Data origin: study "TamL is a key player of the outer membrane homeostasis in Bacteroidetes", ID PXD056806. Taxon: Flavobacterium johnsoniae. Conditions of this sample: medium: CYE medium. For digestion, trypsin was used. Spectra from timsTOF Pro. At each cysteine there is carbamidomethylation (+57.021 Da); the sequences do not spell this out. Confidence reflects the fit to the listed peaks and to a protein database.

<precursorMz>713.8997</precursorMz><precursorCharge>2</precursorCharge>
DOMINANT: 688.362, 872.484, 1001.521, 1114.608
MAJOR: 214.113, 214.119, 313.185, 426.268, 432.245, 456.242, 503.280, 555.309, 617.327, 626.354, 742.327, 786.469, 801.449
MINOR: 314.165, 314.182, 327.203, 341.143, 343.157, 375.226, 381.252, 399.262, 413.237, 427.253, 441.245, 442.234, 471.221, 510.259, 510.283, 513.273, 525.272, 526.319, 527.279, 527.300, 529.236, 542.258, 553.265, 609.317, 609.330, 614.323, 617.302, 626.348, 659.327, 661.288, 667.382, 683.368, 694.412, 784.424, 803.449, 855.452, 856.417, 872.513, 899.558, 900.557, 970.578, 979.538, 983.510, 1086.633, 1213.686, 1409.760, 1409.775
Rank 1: VNVLEAIANAGDIK
Confidence: firm, 99%
Theoretical neutral mass: 1425.7827 Da; Precursor error: +1.5 ppm; Matched intensity: 68%; Backbone bonds with an ion: 10 of 13; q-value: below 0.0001; Protein: Wza (wza, A5FN23); Position in protein: 167-180; Residues whose order the peaks leave open: V1-N2, D12-K14
Identified fragments: 375.226: y3 +DIK; 432.245: y4 +G; 503.280: y5 +A; 617.327: y6 +N; 688.362: y7 +A; 801.449: y8 +I; 872.484: y9 +A; 1001.521: y10 +E; 1114.608: y11 +L; 1213.686: y12 +V; 214.119: b2 +VN; 313.185: b3 +V; 426.268: b4 +L; 555.309: b5 +E; 626.348: b6 +A; 784.424: y8-NH3; 855.452: y9-NH3; 983.510: y10-H2O; 609.330: b6-NH3; 327.203: internal NVL; 413.237: internal VLEA; 427.253: internal LEAI; 456.242: internal NVLE